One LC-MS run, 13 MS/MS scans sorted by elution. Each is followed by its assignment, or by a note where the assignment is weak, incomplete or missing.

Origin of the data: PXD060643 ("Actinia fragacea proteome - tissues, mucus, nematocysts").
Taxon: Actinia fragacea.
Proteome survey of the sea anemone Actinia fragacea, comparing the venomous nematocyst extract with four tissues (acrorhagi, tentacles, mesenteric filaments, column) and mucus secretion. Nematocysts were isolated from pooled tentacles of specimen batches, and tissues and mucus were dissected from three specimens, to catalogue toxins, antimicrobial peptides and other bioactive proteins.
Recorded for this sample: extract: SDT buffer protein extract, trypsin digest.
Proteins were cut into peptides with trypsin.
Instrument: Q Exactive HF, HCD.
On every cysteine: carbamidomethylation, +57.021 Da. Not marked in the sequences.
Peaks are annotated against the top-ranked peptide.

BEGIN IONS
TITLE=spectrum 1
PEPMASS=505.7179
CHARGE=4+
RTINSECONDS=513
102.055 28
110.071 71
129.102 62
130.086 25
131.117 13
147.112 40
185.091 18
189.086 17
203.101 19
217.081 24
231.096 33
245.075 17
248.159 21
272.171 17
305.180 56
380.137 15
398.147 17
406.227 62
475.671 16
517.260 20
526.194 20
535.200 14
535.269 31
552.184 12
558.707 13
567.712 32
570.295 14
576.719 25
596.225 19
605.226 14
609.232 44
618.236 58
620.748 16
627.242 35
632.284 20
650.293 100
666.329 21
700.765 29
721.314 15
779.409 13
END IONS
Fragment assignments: 147.112 is y1 | 248.159 is y2 | 305.180 is y3 | 406.227 is y4 | 535.269 is y5 | 650.293 is y6 | 398.147 is b3 | 535.200 is b10++ | 129.102 is y1-H2O | 130.086 is y1-NH3 | 517.260 is y5-H2O | 632.284 is y6-H2O | 380.137 is b3-H2O | 552.184 is b5-H2O | 475.671 is b9-H2O++ | 526.194 is b10-H2O++ | 576.719 is b11-H2O++ | 627.242 is b12-H2O++ | 102.055 is a1 | 185.091 is internal TT-H2O | 203.101 is internal TT | 217.081 is internal DE-CO | 231.096 is internal ET | 245.075 is internal DE | 110.071 is immonium H
Candidate peptides: {"EMHGDSSSHTTTVDETGTK": "fairly high"}
Calculated mass: 2018.8487 Da | Precursor mass error: -3.1 ppm | Neutral mass: 2018.842 Da | Residues whose order the peaks leave open: E1-H3, G4-T10, T11-V13

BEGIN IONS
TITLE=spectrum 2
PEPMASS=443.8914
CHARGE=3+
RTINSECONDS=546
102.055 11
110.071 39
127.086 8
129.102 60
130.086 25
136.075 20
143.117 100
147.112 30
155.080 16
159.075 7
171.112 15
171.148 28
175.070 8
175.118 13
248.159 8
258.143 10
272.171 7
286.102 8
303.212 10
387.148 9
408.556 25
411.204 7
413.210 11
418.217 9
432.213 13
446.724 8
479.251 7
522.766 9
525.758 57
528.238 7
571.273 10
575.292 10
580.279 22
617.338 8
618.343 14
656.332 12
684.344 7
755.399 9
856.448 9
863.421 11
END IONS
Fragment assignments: no assignments
Candidate peptides: unassigned
Neutral mass: 1328.652 Da

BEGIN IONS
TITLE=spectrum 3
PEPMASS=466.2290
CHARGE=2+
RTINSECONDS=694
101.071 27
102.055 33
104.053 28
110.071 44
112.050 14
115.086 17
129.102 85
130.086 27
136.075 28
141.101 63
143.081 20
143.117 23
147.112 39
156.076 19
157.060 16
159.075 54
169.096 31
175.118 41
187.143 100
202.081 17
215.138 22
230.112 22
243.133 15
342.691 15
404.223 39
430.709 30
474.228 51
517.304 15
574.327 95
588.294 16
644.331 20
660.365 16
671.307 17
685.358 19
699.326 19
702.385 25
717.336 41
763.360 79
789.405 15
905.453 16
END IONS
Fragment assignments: 147.112 is y1 | 763.360 is y7 | 430.709 is y8++ | 169.096 is b2 | 129.102 is y1-H2O | 130.086 is y1-NH3 | 141.101 is a2 | 102.055 is immonium E | 104.053 is immonium M
Candidate peptides: {"APPTSEMAK": "low"}
Neutral mass: 930.443 Da

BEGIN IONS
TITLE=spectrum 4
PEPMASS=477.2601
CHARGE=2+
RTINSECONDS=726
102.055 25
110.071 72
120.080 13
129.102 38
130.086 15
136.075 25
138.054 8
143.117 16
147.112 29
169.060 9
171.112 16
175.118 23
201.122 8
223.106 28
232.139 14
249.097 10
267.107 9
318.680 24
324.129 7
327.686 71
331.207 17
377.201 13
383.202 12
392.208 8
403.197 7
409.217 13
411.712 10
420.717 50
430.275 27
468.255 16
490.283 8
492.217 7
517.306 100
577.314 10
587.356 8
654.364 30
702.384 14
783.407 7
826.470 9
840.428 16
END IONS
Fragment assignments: 175.118 is y1 | 232.139 is y2 | 331.207 is y3 | 430.275 is y4 | 517.306 is y5 | 654.364 is y6 | 327.686 is y6++ | 783.407 is y7 | 392.208 is y7++ | 840.428 is y8 | 420.717 is y8++ | 171.112 is b2 | 318.680 is y6-H2O++ | 383.202 is y7-H2O++ | 411.712 is y8-H2O++ | 143.117 is a2 | 468.255 is prec-H2O++ | 249.097 is internal EH-H2O | 267.107 is internal EH | 324.129 is internal GEH | 102.055 is immonium E | 110.071 is immonium H
Candidate peptides: {"LGEHSVVGR": "high"}
Calculated mass: 952.5090 Da | Precursor mass error: -3.5 ppm | Neutral mass: 952.506 Da | Residues whose order the peaks leave open: none

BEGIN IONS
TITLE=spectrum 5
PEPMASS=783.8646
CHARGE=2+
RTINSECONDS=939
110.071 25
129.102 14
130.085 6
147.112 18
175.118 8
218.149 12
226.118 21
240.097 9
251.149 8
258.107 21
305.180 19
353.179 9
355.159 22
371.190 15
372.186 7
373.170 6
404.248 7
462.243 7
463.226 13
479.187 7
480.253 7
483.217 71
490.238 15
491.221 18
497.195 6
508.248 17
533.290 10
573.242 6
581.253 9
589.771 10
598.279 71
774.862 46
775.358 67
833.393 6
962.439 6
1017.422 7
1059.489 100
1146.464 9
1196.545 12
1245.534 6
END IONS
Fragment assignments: 147.112 is y1 | 218.149 is y2 | 305.180 is y3 | 404.248 is y4 | 533.290 is y5 | 833.393 is y8 | 962.439 is y9 | 1059.489 is y10 | 1196.545 is y11 | 258.107 is b2 | 371.190 is b3 | 508.248 is b4 | 129.102 is y1-H2O | 130.085 is y1-NH3 | 589.771 is y11-H2O++ | 240.097 is b2-H2O | 353.179 is b3-H2O | 490.238 is b4-H2O | 491.221 is b4-NH3 | 1017.422 is b9-NH3 | 1146.464 is b10-NH3 | 573.242 is b10-H2O++ | 1245.534 is b11-NH3 | 480.253 is a4 | 774.862 is prec-H2O++ | 775.358 is prec-NH3++ | 251.149 is internal IH | 110.071 is immonium H
Candidate peptides: {"QEIHPENADEVSAK": "fairly high"}
Calculated mass: 1565.7322 Da | Precursor mass error: -11.2 ppm | Neutral mass: 1565.715 Da | Residues whose order the peaks leave open: Q1-E2, N7-D9

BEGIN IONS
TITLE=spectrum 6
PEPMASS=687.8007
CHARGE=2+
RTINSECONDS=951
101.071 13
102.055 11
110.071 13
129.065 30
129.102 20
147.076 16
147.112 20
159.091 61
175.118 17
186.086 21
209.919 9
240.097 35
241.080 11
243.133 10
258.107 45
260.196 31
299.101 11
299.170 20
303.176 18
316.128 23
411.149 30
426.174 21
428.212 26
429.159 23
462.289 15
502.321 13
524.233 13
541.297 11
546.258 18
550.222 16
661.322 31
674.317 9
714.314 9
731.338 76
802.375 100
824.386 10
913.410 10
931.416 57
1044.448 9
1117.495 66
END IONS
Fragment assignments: 147.112 is y1 | 1044.448 is y9 | 129.102 is y1-H2O | 101.071 is immonium Q
Candidate peptides: {"TTQCSGTIM(ox)TMK": "very low", "TTQCSGTIMTM(ox)K": "very low"}
The fragments leave the site open.
Neutral mass: 1373.587 Da

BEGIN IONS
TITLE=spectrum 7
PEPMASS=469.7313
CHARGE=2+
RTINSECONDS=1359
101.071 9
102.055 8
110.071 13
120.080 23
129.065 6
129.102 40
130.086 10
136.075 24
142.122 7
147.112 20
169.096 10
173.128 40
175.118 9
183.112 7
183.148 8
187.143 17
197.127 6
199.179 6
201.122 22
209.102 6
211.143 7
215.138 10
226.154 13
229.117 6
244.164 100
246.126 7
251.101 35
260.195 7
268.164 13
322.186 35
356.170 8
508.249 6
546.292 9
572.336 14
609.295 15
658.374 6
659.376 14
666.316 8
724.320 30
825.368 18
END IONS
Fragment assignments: 175.118 is y1 | 322.186 is y2 | 508.249 is y4 | 609.295 is y5 | 724.320 is y6 | 825.368 is y7 | 215.138 is b2 | 197.127 is b2-H2O | 187.143 is a2 | 120.080 is immonium F
Candidate peptides: {"LTDTADFR": "high"}
Calculated mass: 937.4505 Da | Precursor mass error: -2.6 ppm | Neutral mass: 937.448 Da | Residues whose order the peaks leave open: A5-D6

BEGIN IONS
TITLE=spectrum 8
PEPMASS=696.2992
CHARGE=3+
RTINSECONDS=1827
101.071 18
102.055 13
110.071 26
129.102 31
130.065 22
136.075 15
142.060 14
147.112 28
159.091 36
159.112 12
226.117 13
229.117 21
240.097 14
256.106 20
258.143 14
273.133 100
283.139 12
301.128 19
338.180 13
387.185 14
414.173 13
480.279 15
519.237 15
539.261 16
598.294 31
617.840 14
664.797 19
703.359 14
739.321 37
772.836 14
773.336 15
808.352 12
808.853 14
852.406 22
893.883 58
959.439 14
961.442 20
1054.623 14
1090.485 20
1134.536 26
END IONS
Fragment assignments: 147.112 is y1 | 519.237 is y4 | 703.359 is y6 | 961.442 is y8 | 1090.485 is y9 | 664.797 is y11++ | 772.836 is y13++ | 808.352 is y14++ | 893.883 is y16++ | 301.128 is b2 | 129.102 is y1-H2O | 258.143 is y2-H2O | 387.185 is y3-NH3 | 273.133 is a2 | 229.117 is internal LD | 101.071 is immonium Q | 102.055 is immonium E | 110.071 is immonium H | 159.091 is immonium W | 773.336 is y13++ iso1 | 808.853 is y14++ iso1
Candidate peptides: {"NWGNATDTHEEEALDQEK": "high"}
Calculated mass: 2085.8876 Da | Precursor mass error: -5.6 ppm | Neutral mass: 2085.876 Da | Residues whose order the peaks leave open: N1-W2, G3-N4, T6-D7, T8-H9, A13-L14, D15-E17

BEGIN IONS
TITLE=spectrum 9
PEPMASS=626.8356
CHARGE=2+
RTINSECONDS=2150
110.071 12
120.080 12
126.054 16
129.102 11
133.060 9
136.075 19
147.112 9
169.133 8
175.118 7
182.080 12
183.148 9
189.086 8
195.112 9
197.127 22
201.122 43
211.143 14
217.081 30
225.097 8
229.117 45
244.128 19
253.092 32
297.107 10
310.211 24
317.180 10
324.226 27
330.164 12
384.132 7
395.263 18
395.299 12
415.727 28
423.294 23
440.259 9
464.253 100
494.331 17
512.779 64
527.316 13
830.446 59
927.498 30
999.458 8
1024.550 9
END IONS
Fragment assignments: 175.118 is y1 | 830.446 is y7 | 415.727 is y7++ | 927.498 is y8 | 464.253 is y8++ | 1024.550 is y9 | 512.779 is y9++ | 229.117 is b2 | 201.122 is a2 | 183.148 is internal PI-CO | 195.112 is internal PP | 211.143 is internal PI | 136.075 is immonium Y
Candidate peptides: {"LDPPPGYQPIR": "medium"}
Neutral mass: 1251.657 Da

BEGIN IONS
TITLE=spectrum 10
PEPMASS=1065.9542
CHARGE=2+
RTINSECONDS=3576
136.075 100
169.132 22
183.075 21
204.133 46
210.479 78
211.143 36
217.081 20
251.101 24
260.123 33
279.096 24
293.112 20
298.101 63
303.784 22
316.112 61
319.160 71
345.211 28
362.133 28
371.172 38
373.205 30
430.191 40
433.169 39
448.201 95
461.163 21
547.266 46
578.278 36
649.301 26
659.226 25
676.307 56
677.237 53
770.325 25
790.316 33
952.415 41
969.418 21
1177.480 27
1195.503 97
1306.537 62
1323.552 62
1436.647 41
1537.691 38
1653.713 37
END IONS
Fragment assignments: 204.133 is y2 | 319.160 is y3 | 448.201 is y4 | 547.266 is y5 | 676.307 is y6 | 952.415 is y8 | 1195.503 is y10 | 1323.552 is y11 | 1436.647 is y12 | 1537.691 is y13 | 316.112 is b3 | 430.191 is y4-H2O | 1177.480 is y10-H2O | 1306.537 is y11-NH3 | 183.075 is b2-H2O | 298.101 is b3-H2O | 461.163 is b4-H2O | 677.237 is b6-H2O | 790.316 is b7-H2O | 217.081 is internal DT | 251.101 is internal DY-CO | 279.096 is internal DY | 136.075 is immonium Y
Candidate peptides: {"EADYDTLQENFEEVEDGK": "high"}
Calculated mass: 2129.8913 Da | Precursor mass error: +1.2 ppm | Neutral mass: 2129.894 Da | Residues whose order the peaks leave open: E1-D3, Y4-D5, E9-N10, F11-E12, G17-K18

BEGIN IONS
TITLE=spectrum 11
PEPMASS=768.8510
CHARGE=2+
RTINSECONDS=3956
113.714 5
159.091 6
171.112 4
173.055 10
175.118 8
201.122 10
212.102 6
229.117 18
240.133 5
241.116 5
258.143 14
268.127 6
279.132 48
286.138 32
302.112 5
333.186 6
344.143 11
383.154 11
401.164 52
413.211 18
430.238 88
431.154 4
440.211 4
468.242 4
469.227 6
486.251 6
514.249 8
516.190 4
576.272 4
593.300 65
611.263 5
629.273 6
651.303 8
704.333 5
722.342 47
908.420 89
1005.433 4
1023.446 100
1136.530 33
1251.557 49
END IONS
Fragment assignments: 175.118 is y1 | 333.186 is y3 | 430.238 is y4 | 593.300 is y5 | 722.342 is y6 | 908.420 is y7 | 1023.446 is y8 | 1136.530 is y9 | 1251.557 is y10 | 173.055 is b2 | 286.138 is b3 | 401.164 is b4 | 514.249 is b5 | 629.273 is b6 | 413.211 is y4-NH3 | 576.272 is y5-NH3 | 704.333 is y6-H2O | 1005.433 is y8-H2O | 268.127 is b3-H2O | 383.154 is b4-H2O | 611.263 is b6-H2O | 258.143 is a3 | 486.251 is a5 | 171.112 is internal GL | 201.122 is internal LD-CO | 229.117 is internal LD | 302.112 is internal DW | 344.143 is internal DLD | 431.154 is internal DWE | 159.091 is immonium W
Candidate peptides: {"DGLDLDWEYPGTR": "high"}
Calculated mass: 1535.6892 Da | Precursor mass error: -1.2 ppm | Neutral mass: 1535.687 Da | Residues whose order the peaks leave open: D1-G2, G11-T12

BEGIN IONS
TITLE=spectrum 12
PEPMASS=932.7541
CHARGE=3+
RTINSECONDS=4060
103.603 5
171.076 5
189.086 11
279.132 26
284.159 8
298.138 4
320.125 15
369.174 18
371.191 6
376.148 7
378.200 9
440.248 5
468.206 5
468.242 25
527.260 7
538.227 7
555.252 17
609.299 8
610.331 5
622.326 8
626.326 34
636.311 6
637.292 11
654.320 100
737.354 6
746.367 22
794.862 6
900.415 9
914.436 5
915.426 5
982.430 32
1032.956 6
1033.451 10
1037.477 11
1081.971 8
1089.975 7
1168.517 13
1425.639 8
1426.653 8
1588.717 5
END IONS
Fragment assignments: 622.326 is y6 | 737.354 is y7 | 900.415 is y8 | 1037.477 is y9 | 1168.517 is y10 | 1425.639 is y13 | 1588.717 is y14 | 794.862 is y14++ | 982.430 is y17++ | 1032.956 is y18++ | 1089.975 is y19++ | 189.086 is b2 | 171.076 is b2-H2O | 284.159 is b3-H2O | 376.148 is internal PYD | 1033.451 is y18++ iso1 | 1426.653 is y13 iso1
Candidate peptides: {"STIDSLNTPYDYGSIMHYDATAFGR isolated at M+1": "fairly high"}
Calculated mass: 2794.2545 Da | Neutral mass: 2795.240 Da (M+1 peak) | Residues whose order the peaks leave open: S1-T2, I3-L6, P9-D11, G13-I15, A20-R25

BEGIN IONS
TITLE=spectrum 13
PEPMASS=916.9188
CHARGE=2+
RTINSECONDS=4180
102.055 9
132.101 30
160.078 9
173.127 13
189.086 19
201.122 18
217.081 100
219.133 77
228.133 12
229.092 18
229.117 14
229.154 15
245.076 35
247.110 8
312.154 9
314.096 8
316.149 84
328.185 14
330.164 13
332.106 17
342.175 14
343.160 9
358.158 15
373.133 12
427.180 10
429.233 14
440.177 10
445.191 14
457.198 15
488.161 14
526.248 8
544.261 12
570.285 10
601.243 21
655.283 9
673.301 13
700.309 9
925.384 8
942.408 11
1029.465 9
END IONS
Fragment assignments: 132.101 is y1 | 219.133 is y2 | 217.081 is b2 | 316.149 is b3 | 429.233 is b4 | 544.261 is b5 | 673.301 is b6 | 1029.465 is b9 | 201.122 is y2-H2O | 330.164 is y3-H2O | 445.191 is y4-H2O | 526.248 is b5-H2O | 189.086 is a2 | 228.133 is internal IN | 229.092 is internal NN | 229.117 is internal EV | 245.076 is internal DE | 314.096 is internal DES-H2O | 328.185 is internal VLD | 332.106 is internal DES | 342.175 is internal INN | 343.160 is internal DIN | 358.158 is internal LDE | 373.133 is internal DEQ | 488.161 is internal DEQD | 102.055 is immonium E
Candidate peptides: {"SEVLDEQDINNLDESL": "high"}
Calculated mass: 1831.8323 Da | Precursor mass error: -5.1 ppm | Neutral mass: 1831.823 Da | Residues whose order the peaks leave open: S1-E2, Q7-I9, N10-E14